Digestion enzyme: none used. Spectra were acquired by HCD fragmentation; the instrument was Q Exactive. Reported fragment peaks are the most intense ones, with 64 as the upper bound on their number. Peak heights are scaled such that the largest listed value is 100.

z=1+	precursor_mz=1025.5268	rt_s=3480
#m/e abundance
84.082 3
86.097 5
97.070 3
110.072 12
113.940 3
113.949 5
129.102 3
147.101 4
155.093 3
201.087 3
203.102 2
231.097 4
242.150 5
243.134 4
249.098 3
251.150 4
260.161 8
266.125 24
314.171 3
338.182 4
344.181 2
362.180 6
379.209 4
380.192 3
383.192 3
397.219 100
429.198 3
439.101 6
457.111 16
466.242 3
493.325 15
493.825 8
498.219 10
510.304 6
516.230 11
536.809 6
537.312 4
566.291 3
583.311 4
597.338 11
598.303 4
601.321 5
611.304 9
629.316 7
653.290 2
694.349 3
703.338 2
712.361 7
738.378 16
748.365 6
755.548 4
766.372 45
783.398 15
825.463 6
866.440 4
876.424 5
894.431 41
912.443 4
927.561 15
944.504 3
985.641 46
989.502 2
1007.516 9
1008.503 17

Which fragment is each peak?
y2 (260.16) | y3 (397.22) | y4 (510.30) | y5 (597.34) | y6 (712.36) | b2 (201.09) | b3 (314.17) | b4 (429.20) | b5 (516.23) | b6 (629.32) | b7 (766.37) | b8 (894.43) | y2-H2O (242.15) | y3-H2O (379.21) | y6-H2O (694.35) | b5-H2O (498.22) | b6-H2O (611.30) | b7-H2O (748.37) | b8-H2O (876.42) | a6 (601.32) | a7 (738.38) | a8 (866.44) | prec-H2O (1007.52) | prec-NH3 (1008.50) | internal EI (243.13) | internal IH (251.15) | internal HQ (266.13) | internal SIH (338.18) | internal SIHQ (466.24) | imm. L/I (86.10) | imm. H (110.07)

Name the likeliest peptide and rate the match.
AEIDSIHQL
Conf.: confident